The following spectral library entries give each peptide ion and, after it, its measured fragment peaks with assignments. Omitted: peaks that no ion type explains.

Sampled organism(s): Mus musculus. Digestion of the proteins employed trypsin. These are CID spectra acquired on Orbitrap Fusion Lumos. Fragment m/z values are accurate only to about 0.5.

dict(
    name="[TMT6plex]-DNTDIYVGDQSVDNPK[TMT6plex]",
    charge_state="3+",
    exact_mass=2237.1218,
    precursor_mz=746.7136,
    x=[376.2, 444.8, 473.3, 474.2, 476.2, 525.8, 554.4, 587.3, 594.9, 644.2, 702.3, 703.4, 710.5, 719.3, 760.0, 768.8, 784.4, 788.2, 789.3, 801.4, 817.4, 871.4, 883.6, 888.5, 951.4, 952.3, 1050.5, 1051.5, 1107.5, 1171.5, 1188.6, 1222.5, 1350.5],
    rel=[111, 89, 1000, 165, 131, 267, 95, 210, 62, 69, 603, 251, 521, 627, 249, 63, 77, 580, 127, 173, 61, 118, 233, 123, 588, 171, 675, 209, 70, 72, 99, 89, 79],
    ion=["y1", "y6++", "y2", "y2 M+1", "b6++", "b7++", "b8++", "y3", "y9++", "y10++", "y4", "y4 M+1", "b11-H2O++", "b11++", "b12-H2O++", "b12++", "y5-NH3", "b5", "b5 M+1", "y5", "b13-H2O++", "y6-NH3", "b14++", "y6", "b6", "b6 M+1", "b7", "b7 M+1", "b8", "y9-NH3", "y9", "b9", "b10"]
)
Reliability: 99%